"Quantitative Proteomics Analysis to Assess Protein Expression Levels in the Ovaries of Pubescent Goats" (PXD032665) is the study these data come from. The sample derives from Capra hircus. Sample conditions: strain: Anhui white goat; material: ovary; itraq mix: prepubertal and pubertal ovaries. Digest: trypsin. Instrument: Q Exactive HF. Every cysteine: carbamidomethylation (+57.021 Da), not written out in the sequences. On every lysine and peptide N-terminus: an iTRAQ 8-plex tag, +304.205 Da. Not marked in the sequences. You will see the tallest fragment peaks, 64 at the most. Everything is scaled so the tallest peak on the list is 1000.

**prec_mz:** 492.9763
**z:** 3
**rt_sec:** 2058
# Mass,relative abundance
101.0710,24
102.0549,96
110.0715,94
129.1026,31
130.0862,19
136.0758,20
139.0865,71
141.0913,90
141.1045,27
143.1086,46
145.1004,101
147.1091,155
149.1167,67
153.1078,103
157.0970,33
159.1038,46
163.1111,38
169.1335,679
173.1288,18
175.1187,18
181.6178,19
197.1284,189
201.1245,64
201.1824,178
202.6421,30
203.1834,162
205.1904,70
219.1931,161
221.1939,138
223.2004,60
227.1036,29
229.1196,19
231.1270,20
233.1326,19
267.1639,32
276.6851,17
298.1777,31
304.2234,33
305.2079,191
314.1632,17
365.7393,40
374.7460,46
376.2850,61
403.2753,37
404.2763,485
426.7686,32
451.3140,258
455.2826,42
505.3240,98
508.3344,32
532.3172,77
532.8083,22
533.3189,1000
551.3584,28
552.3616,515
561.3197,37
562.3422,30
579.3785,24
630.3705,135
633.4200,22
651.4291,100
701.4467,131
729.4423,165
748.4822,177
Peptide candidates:
1. VEPVPVTK - almost certain
Modified residues: only the fixed ones
Mass error: -6.9 ppm
Bond coverage: 7 of 7
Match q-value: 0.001
Measured neutral mass: 1475.907 Da
Stretches of unproven order: none
Explained peaks: immonium E 102.0549 | int PV-28 169.1335 | int PV 197.1284 | y2^2 276.6851 | whole tag 305.2079 | y4-18^2 365.7393 | y4^2 374.7460 | a1 376.2850 | b1 404.2763 | y1 451.3140 | a2 505.3240 | b2 533.3189 | y2 552.3616 | b3 630.3705 | y3-18 633.4200 | y3 651.4291 | a4 701.4467 | b4 729.4423 | y4 748.4822